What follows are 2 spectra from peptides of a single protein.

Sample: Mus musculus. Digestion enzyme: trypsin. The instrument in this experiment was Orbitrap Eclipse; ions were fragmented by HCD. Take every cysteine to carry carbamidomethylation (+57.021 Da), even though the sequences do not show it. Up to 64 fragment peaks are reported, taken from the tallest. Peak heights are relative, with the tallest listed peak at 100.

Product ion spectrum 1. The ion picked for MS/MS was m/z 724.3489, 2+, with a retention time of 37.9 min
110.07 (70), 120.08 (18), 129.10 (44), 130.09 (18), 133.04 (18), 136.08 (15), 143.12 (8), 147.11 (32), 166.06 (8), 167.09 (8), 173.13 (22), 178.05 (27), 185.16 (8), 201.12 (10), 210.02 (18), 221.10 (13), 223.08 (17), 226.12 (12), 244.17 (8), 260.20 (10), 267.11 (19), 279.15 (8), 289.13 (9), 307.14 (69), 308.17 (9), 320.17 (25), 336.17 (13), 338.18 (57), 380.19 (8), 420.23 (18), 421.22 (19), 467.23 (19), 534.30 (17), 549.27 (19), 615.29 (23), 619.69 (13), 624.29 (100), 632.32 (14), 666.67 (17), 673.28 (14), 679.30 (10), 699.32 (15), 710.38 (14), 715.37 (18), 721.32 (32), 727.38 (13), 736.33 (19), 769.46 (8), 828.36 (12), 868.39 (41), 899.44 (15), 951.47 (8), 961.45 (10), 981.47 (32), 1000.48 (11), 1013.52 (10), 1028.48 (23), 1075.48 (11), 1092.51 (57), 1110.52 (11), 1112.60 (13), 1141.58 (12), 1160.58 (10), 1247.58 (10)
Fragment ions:
- 147.11: y1 +K
- 307.14: y2 +C
- 420.23: y3 +L
- 549.27: y4 +E
- 721.32: y6 +GD
- 868.39: y7 +F
- 981.47: y8 +L
- 1110.52: y9 +T(+27.99)
- 1247.58: y10 +H
- 624.29: y10++
- 201.12: b2 +SL
- 338.18: b3 +H
- 467.23: b4 +T(+27.99)
- 727.38: b6 +LF
- 899.44: b8 +GD
- 1028.48: b9 +E
- 129.10: y1-H2O
- 130.09: y1-NH3
- 289.13: y2-H2O
- 1092.51: y9-H2O
- 615.29: y10-H2O++
- 320.17: b3-H2O
- 173.13: a2
- 1000.48: a9
- 267.11: HT(+27.99) internal
- 380.19: LHT(+27.99) internal
- 110.07: immonium H
- 120.08: immonium F
- 133.04: immonium C(cam)
Possible identities:
1. SLHT(+27.99)LFGDELCK (prob. 0.90)

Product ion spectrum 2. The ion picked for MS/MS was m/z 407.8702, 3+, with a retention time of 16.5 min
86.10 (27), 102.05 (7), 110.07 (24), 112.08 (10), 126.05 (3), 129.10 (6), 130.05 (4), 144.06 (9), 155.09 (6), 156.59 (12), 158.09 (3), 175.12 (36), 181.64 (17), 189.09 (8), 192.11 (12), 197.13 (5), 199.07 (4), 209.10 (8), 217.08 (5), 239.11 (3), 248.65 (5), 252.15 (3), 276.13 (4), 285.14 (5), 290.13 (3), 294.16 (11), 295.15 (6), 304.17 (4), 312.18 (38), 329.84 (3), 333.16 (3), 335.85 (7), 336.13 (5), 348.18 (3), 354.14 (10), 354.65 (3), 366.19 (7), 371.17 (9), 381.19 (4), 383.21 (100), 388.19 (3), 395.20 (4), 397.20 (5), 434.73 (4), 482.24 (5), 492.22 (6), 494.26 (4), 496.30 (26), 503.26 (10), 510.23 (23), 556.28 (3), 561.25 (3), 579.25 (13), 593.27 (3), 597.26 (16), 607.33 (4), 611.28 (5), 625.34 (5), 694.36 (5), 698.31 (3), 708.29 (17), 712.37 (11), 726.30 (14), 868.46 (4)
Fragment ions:
- 175.12: y1 +R
- 312.18: y2 +H
- 156.59: y2++
- 383.21: y3 +A
- 192.11: y3++
- 496.30: y4 +I
- 248.65: y4++
- 625.34: y5 +E
- 712.37: y6 +S
- 868.46: y7 +K(+27.99)
- 434.73: y7++
- 503.26: y8++ +H
- 335.85: y8+++
- 217.08: b2 +DT
- 354.14: b3 +H
- 510.23: b4 +K(+27.99)
- 597.26: b5 +S
- 726.30: b6 +E
- 158.09: y1-NH3
- 295.15: y2-NH3
- 366.19: y3-NH3
- 607.33: y5-H2O
- 304.17: y5-H2O++
- 694.36: y6-H2O
- 348.18: y6-NH3++
- 494.26: y8-H2O++
- 199.07: b2-H2O
- 336.13: b3-H2O
- 492.22: b4-H2O
- 579.25: b5-H2O
- 290.13: b5-H2O++
- 708.29: b6-H2O
- 354.65: b6-H2O++
- 189.09: a2
- 482.24: a4
- 698.31: a6
- 209.10: AH internal
- 239.11: TH internal
- 294.16: HK(+27.99) internal
- 381.19: HK(+27.99)S internal
- 395.20: THK(+27.99) internal
- 86.10: immonium L/I
- 102.05: immonium E
- 110.07: immonium H
Possible identities:
1. DTHK(+27.99)SEIAHR (prob. 0.90)

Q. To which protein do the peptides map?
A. Albumin (ALB, P02769, Bos taurus).

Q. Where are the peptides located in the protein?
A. DTHKSEIAHR (25-34), SLHTLFGDELCK (89-100).

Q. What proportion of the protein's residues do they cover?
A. 22 of 607 residues, which is 4%.